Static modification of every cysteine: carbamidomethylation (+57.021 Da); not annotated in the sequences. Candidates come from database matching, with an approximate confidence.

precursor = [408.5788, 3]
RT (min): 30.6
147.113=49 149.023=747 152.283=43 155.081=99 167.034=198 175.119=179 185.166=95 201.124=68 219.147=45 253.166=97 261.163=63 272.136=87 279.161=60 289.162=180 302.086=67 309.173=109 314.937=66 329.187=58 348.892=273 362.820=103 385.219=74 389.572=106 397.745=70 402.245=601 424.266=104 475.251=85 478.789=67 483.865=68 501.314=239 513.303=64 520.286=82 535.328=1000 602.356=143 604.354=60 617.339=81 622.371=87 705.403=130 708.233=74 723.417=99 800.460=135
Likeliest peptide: GPLRPTTVLNR (prob. 99%)
Modified residues: none | Elemental formula: C53H94N18O15 | Mass error: -0.0 ppm | Share of listed intensity explained: 58% | Cleavages seen: 10 of 10 | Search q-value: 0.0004 | Protein: Nuclear nucleic acid-binding protein C1D (At5g25080, A0A178UE81) | Residues: 112-122 | Organism: Arabidopsis thaliana | Neutral mass: 1222.715 Da | Order not shown by the fragments: none
Labelled peaks: 155.081: b2, 175.119: y1, 201.124: int. TV, 261.163: b5++, 272.136: y2-NH3, 289.162: y2, 385.219: y3-NH3, 389.572: y10+++, 402.245: y3, 424.266: b4, 478.789: y8++, 501.314: y4, 535.328: y9++, 602.356: y5, 604.354: b6-H2O, 622.371: b6, 705.403: b7-H2O, 723.417: b7, 800.460: y7

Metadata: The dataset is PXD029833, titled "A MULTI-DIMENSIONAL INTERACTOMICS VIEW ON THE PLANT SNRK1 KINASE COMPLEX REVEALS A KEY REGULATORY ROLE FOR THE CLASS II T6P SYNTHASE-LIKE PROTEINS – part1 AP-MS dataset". The analysed material came from Arabidopsis thaliana. Digestion: trypsin.